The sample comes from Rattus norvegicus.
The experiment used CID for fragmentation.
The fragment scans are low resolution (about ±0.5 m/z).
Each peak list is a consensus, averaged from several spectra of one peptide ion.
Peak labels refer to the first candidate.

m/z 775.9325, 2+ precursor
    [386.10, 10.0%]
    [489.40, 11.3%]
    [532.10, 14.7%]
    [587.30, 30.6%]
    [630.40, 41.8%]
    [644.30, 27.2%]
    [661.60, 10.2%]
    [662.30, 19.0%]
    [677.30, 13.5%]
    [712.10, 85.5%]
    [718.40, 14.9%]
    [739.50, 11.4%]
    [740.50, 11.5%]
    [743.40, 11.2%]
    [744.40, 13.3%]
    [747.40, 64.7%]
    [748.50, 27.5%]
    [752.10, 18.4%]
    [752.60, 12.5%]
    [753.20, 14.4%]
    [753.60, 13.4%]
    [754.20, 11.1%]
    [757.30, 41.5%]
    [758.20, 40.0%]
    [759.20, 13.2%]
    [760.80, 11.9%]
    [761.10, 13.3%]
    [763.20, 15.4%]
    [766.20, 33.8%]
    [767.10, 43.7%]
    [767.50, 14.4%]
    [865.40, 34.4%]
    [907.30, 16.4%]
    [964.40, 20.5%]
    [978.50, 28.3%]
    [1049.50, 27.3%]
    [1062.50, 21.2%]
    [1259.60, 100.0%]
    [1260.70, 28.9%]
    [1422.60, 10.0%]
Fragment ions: y4 = 489.40; y11++ = 630.40; y12++ = 712.10; y6 = 718.40; precursor-H2O++ = 767.10; y7 = 865.40; y8 = 978.50; y9 = 1049.50; b9 = 1062.50; y11 = 1259.60; y11 13C = 1260.70; y12 = 1422.60
Candidates:
#1 KYPLALFNDQTLK [99%]
Mods: none; Monoisotopic mass: 1549.8504 Da; Matched intensity: 45%; Protein: Plasma protease C1 inhibitor (Serping1, Q6P734); Protein's organism: Rattus norvegicus